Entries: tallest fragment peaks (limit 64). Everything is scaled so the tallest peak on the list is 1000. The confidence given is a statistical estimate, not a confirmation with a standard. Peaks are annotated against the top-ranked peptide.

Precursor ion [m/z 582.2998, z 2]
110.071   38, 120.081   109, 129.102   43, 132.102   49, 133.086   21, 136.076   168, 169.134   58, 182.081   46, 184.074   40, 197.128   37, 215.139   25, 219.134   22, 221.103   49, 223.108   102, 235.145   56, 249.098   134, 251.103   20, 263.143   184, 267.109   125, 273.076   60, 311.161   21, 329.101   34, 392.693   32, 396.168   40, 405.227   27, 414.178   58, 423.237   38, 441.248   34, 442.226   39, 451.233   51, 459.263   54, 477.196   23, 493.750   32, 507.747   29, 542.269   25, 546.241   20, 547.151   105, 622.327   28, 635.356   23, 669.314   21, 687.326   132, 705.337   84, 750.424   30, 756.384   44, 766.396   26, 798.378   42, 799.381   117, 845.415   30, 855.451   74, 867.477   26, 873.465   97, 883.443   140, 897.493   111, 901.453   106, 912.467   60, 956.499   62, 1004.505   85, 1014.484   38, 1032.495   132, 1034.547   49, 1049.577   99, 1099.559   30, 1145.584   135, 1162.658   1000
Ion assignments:
y1 132.102
y2 263.143
y4 459.263
y5 622.327
y6 750.424
y7 897.493
y8 1034.547
b2 267.109
b3 414.178
b4 542.269
b5 705.337
b7 901.453
b7^2 451.233
b8 1032.495
b2-H2O 249.098
b3-H2O 396.168
b5-H2O 687.326
b6-H2O^2 392.693
b7-H2O 883.443
b7-H2O^2 442.226
b8-H2O 1014.484
b8-H2O^2 507.747
a7 873.465
a8 1004.505
PV-CO internal 169.134
PV internal 197.128
imm H 110.071
imm F 120.081
imm Y 136.076
Assignment: EHFKYPVMI (prob. 99%)
Formula: C56H82N12O13S; Monoisotopic mass: 1162.5845 Da; Precursor error: +0.5 ppm; Matched intensity: 46%; Backbone bonds with an ion: 7 of 8; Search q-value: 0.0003; From protein: Mitochondrial enolase superfamily member 1 (ENOSF1, Q7L5Y1); Protein positions: 393-401; Order not fixed by the main ion series: P6-V7

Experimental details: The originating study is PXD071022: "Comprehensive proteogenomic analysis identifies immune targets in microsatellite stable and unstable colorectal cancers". The analysed material came from Homo sapiens. Sample conditions: material: primary tumor tissue (colon); clinical group: colorectal adenocarcinoma; extract: HLA class I peptides (W6/32 immunoprecipitation). Was there a digestion step? No, the peptides were measured without protease treatment. Acquisition was done on Orbitrap Ascend.